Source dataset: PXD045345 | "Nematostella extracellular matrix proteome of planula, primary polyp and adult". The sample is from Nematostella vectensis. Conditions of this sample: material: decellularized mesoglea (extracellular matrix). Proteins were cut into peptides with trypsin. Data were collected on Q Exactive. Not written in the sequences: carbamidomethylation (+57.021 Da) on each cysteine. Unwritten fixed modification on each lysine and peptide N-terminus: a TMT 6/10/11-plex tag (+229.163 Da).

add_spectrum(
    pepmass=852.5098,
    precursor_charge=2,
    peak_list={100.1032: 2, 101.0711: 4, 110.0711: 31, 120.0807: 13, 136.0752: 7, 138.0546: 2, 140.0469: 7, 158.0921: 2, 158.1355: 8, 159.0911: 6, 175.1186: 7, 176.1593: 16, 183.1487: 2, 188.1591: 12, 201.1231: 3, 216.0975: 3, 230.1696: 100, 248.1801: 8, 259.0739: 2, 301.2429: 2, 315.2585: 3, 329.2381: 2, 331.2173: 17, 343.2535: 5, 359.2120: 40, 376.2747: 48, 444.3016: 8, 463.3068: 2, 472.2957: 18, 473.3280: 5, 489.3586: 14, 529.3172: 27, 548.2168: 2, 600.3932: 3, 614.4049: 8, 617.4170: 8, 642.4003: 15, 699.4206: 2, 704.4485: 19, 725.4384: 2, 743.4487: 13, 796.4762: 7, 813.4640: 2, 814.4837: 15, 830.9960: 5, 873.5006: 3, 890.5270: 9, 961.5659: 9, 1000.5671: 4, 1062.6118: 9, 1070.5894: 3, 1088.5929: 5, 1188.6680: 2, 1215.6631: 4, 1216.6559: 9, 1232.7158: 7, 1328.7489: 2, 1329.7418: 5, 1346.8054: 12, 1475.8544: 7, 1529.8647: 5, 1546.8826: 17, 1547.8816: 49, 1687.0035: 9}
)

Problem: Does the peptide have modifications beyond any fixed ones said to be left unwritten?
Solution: The answer is no.

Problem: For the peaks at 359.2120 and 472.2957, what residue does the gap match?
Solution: The interval measures 113.0837 and matches leucine or isoleucine (L/I), residue mass 113.0841.

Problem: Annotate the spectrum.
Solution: 101.0711 is imm. Q, 159.0911 is imm. W, 216.0975 is SQ internal, 230.1696 is intact tag, 331.2173 is a1, 359.2120 is b1, 376.2747 is y1, 444.3016 is a2, 472.2957 is b2, 489.3586 is y2, 529.3172 is b3, 600.3932 is y3-NH3, 614.4049 is a4, 617.4170 is y3, 642.4003 is b4, 704.4485 is y4, 725.4384 is b5-H2O, 743.4487 is b5, 796.4762 is b6-H2O, 814.4837 is b6, 873.5006 is y5-NH3, 890.5270 is y5, 961.5659 is y6, 1000.5671 is b7, 1062.6118 is y7, 1215.6631 is b9, 1232.7158 is y9, 1328.7489 is b10

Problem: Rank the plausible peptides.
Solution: ELGITAWSQIK (0.99)

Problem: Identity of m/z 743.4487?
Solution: It is b5 at m/z 743.4487: the first 5 residues (ELGIT), charge 1+.

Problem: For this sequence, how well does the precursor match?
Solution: Computed m/z 852.5085, giving +1.6 ppm error.

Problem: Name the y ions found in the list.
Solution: y1, y2, y3, y4, y5, y6, y7 and y9.